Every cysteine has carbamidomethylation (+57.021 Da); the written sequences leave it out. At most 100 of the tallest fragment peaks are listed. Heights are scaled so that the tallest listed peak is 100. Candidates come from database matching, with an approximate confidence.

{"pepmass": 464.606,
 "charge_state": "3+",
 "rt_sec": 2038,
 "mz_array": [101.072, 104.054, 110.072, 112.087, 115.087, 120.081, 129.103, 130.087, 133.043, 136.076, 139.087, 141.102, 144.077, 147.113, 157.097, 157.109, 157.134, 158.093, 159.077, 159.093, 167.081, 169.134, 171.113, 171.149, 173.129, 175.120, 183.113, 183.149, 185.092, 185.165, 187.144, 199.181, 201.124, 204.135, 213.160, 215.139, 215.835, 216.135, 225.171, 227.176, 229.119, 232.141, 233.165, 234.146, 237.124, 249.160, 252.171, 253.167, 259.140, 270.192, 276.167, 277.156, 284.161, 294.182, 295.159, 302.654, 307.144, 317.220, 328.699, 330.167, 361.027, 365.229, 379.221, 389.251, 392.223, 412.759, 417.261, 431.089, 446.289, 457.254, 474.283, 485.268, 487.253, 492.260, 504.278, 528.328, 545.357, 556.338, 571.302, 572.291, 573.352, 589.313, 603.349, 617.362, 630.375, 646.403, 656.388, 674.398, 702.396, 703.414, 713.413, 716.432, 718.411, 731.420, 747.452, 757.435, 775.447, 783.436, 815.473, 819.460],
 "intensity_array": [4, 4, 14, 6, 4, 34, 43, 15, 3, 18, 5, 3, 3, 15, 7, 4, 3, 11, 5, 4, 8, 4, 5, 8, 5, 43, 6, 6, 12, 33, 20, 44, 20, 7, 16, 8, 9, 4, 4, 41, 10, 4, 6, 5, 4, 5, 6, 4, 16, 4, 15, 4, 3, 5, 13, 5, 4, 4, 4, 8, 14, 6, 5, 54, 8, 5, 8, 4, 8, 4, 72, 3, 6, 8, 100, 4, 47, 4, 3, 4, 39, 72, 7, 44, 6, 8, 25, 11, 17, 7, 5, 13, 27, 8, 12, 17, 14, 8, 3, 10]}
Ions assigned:
112.087 → imm(R-NH3)
120.081 → imm(F)
129.103 → internal GV-CO
157.097 → internal GV
157.109 → y1-H2O
158.093 → y1-NH3
173.129 → internal VT-CO
175.120 → y1
183.113 → internal VT-H2O
187.144 → internal TL-CO
201.124 → internal VT
215.139 → internal TL
229.119 → internal LD
253.167 → b2-NH3
259.140 → y2-NH3
270.192 → b2
276.167 → y2
328.699 → b6-H2O 2+
330.167 → internal TLD
379.221 → b7-H2O 2+
389.251 → y3
417.261 → b3
446.289 → a4
457.254 → b4-NH3
474.283 → b4
487.253 → y4-NH3
504.278 → y4
545.357 → a5
573.352 → b5
617.362 → y5
646.403 → a6
656.388 → b6-H2O
674.398 → b6
718.411 → y6
747.452 → a7
757.435 → b7-H2O
775.447 → b7
819.460 → y7
Possible peptides: {"RLFGVTTLDITR": "confident, 99%"}
Chemical formula: C62H106N18O18
Theoretical neutral mass: 1390.7932 Da
Intensity explained: 57%
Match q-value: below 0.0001
Observed mass: 1390.796 Da

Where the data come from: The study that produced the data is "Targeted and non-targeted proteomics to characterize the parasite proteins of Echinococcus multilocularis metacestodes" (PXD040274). The sample analysed here came from Echinococcus multilocularis. Conditions of this sample: material: metacestode vesicle tissue; method: nanoLC C18, Q Exactive, data-dependent label-free. Proteolysis was carried out with trypsin. These are HCD spectra.